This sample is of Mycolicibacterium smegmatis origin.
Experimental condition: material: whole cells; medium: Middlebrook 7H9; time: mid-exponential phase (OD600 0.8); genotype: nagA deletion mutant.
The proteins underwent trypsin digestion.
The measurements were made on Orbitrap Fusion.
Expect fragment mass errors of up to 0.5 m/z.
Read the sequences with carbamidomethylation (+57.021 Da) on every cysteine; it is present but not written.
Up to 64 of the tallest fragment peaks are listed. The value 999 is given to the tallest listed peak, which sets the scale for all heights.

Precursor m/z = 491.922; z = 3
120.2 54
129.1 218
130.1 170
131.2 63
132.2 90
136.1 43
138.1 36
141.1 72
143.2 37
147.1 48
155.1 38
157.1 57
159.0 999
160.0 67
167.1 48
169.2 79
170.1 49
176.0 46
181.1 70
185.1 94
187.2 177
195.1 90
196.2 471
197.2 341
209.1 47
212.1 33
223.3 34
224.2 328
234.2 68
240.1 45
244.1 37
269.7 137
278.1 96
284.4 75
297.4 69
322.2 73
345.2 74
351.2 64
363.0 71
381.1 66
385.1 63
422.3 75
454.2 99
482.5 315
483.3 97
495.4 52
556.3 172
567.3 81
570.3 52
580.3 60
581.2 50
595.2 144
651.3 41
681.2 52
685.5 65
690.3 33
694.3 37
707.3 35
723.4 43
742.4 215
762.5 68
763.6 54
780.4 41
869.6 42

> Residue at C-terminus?
Lysine, K.

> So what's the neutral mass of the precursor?
It comes to 1472.744 Da, via (m/z − 1.00728) × 3.

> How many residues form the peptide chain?
The peptide has 13 residues.

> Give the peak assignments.
mz,ion
120.2,imm(F)
129.1,y1-H2O
147.1,y1
345.2,b3
422.3,y3
454.2,a4 or y12(3+)
482.5,b4
483.3,b4+i
556.3,y10-H2O(2+)
567.3,a5
580.3,y5
595.2,b5
651.3,y6
694.3,b6
780.4,y7

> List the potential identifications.
1) LCAHLVEAGTFQK, probability 98%

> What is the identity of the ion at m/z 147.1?
Ion: y1. m/z: 147.1. Corresponds to the last residue (K), charge 1+.

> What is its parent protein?
Phosphoenolpyruvate carboxykinase [GTP] (pckG, A0QP32), residues 48 to 60.

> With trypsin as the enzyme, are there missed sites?
No missed sites.